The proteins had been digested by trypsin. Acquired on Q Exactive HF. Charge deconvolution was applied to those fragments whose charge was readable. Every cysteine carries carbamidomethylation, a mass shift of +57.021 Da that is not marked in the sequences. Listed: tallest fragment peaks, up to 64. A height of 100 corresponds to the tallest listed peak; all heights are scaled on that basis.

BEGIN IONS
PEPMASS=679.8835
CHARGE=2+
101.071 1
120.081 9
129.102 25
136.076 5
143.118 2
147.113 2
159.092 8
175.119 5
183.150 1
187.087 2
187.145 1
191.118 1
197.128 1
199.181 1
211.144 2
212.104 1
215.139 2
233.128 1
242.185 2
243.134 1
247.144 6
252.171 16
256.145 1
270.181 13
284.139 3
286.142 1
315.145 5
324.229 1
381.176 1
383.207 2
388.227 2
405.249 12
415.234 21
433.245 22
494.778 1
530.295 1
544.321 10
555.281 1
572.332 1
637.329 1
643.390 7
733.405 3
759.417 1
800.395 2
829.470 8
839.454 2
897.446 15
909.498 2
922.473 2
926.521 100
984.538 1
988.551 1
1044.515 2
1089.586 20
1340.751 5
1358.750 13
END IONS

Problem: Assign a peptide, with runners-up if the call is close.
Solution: LRYPWVGVVNR [0.90]

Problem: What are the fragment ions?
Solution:
* 136.076 = immonium Y
* 159.092 = immonium W
* 175.119 = y_1
* 256.145 = int PW-CO
* 284.139 = int PW
* 383.207 = int PWV
* 388.227 = y_3
* 415.234 = y_7^2+
* 544.321 = y_5
* 643.390 = y_6
* 829.470 = y_7
* 909.498 = y_8-NH3
* 926.521 = y_8
* 1089.586 = y_9

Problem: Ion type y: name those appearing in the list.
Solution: y1, y3, y5, y6, y7, y8 and y9.